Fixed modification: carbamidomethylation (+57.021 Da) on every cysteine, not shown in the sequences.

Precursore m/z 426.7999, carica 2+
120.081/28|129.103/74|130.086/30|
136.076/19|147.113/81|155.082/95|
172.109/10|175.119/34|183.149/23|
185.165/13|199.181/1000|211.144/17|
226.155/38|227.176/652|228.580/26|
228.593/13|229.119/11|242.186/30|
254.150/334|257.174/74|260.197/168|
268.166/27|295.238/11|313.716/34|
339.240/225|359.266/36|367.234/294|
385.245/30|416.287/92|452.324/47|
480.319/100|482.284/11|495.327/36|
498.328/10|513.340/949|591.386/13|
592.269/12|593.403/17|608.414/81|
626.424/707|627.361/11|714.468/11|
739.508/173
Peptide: LLLPGVIK (secure, 99%)
Monoisotopic mass: 851.5844 Da; Error: +1.0 ppm; Matched intensity: 86%; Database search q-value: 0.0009; From protein: DNA ligase 3 (LIG3, P49916); Protein's organism: Homo sapiens; Observed mass: 851.585 Da; Residues the ladder does not order: none
Interpreted peaks: {"129.103": "y1-H2O+", "130.086": "y1-NH3+", "147.113": "y1+", "155.082": "int. PG", "183.149": "int. LP-CO", "199.181": "a2+", "211.144": "int. LP", "227.176": "b2+", "242.186": "y2-H2O+", "254.150": "int. PGV", "257.174": "y5++", "260.197": "y2+", "268.166": "int. LPG", "313.716": "y6++", "359.266": "y3+", "367.234": "int. LPGV", "416.287": "y4+", "513.340": "y5+", "593.403": "b6+", "626.424": "y6+", "739.508": "y7+"}

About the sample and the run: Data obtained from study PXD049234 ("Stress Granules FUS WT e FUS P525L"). Taxon: Homo sapiens. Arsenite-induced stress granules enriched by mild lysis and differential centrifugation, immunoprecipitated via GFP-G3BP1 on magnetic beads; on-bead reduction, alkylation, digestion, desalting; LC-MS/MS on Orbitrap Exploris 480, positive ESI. Sample conditions: material: stress granule immunoprecipitate; genotype: FUS P525L; treatment: anti-GFP pull-down (GFP-G3BP1); stress: sodium arsenite 0.5 mM. Protein digestion was performed with trypsin. The mass spectrometer used was Orbitrap Exploris 480, with HCD as the fragmentation method.